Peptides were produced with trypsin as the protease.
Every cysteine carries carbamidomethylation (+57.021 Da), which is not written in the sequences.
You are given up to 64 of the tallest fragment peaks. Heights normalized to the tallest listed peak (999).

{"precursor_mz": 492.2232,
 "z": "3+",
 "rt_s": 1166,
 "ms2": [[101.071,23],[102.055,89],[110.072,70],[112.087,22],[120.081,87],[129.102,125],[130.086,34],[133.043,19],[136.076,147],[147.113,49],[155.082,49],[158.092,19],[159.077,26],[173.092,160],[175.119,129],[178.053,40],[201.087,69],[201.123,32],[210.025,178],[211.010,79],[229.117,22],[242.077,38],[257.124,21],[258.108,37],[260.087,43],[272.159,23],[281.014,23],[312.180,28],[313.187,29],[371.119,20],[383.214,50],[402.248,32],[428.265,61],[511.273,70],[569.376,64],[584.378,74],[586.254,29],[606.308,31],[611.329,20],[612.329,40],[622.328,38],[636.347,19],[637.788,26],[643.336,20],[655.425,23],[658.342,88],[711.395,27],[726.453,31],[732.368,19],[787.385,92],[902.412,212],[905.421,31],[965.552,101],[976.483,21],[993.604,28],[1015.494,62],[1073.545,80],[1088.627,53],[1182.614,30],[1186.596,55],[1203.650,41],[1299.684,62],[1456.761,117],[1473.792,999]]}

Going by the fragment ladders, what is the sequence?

Given a precursor m/z of 492.2232 and a charge of 3+, the neutral mass equals 1473.648 Da.

y ions in order from the C-terminus, measured from water plus a proton (19.018):
y1 175.119: +156.101 = R
y2 312.180: +137.061 = H
y3 383.214: +71.034 = A
y4 511.273: +128.059 = Q
y5 658.342: +147.069 = F
y6 787.385: +129.043 = E
y7 902.412: +115.027 = D
y8 1015.494: +113.082 = L/I
Spacing between the final y ion and MH+: 459.16 = a gap, not read here

The b series is read from the N-terminus and starts from a proton (1.007):
b2 201.087: +200.080 = a gap that fits A + E (order open)
b3 258.108: +57.021 = G

b 258.108 plus y 1015.494 differs from the neutral mass plus two protons by 202.06 = a gap that fits A + M, or D + S (order open)

Partial sequence: <gap 200.080>G<gap 202.06>LDEFQAHR. L is written for L/I.

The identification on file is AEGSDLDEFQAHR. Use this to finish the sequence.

- AE: calculated 200.080, observed 200.080
- SD: calculated 202.059, observed 202.06
Peptide mass: 1473.648 Da (calculated).

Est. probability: 99%
Peak assignments: y1 at 175.119 | y2 at 312.180 | y3 at 383.214 | y4 at 511.273 | y5 at 658.342 | y6 at 787.385 | y7 at 902.412 | y8 at 1015.494 | y11^2 at 637.788 | b2 at 201.087 | b3 at 258.108 | y1-NH3 at 158.092 | a2 at 173.092 | int. GSD-H2O at 242.077 | int. GSD at 260.087 | imm Q at 101.071 | imm E at 102.055 | imm H at 110.072 | imm R-NH3 at 112.087 | imm F at 120.081